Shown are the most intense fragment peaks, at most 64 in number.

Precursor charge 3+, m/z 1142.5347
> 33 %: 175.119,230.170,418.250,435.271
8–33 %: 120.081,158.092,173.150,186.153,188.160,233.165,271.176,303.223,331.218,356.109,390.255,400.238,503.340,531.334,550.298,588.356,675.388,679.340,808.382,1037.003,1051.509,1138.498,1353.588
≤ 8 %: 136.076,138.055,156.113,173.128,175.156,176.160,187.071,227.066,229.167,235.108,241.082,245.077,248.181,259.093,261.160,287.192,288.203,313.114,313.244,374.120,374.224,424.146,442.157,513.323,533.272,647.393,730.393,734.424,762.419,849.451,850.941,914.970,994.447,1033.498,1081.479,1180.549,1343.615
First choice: [TMT6plex]-TSIGSSSSDEYK[TMT6plex]QEDSQGSGEEEDFIR [secure, 99%]
Elemental formula: C136[13C]8H223N35[15N]2O59
Theoretical neutral mass: 3424.5796 Da
Share of listed intensity explained: 87%
Bond coverage: 22 of 26
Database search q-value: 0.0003
Organism: Rattus norvegicus
Observed mass: 3424.582 Da
Fragment annotation: {"F immonium": 120.081, "Y immonium": 136.076, "y1-NH3": 158.092, "y1": 175.119, "int(GE)": 187.071, "int(DE-H2O)": 227.066, "intact tag": 230.170, "int(FI-CO)": 233.165, "int(EE-H2O)": 241.082, "int(DE)": 245.077, "int(EE)": 259.093, "int(FI)": 261.160, "y2-NH3": 271.176, "y2": 288.203, "a1": 303.223, "b1": 331.218, "int(EED-H2O)": 356.109, "int(EED)": 374.120, "a2": 390.255, "b2-H2O": 400.238, "b2": 418.250, "y3": 435.271, "a3": 503.340, "b3-H2O": 513.323, "b3": 531.334, "y4-NH3": 533.272, "y4": 550.298, "b4": 588.356, "a5": 647.393, "b5": 675.388, "y5": 679.340, "int(K[TMT6plex]QED)": 730.393, "a6": 734.424, "b6": 762.419, "y6": 808.382, "b7": 849.451, "b12++": 850.941, "b13++": 914.970, "y8": 994.447, "b9-H2O": 1033.498, "b15++": 1037.003, "b9": 1051.509, "y9": 1081.479, "y10": 1138.498, "b10": 1180.549, "b11": 1343.615, "y12": 1353.588}

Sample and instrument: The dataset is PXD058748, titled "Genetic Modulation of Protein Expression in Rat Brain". The specimen is from Rattus norvegicus. Recorded for this sample: material: whole brain. Digest: trypsin. Fragment spectra were generated by HCD and measured on Orbitrap Fusion.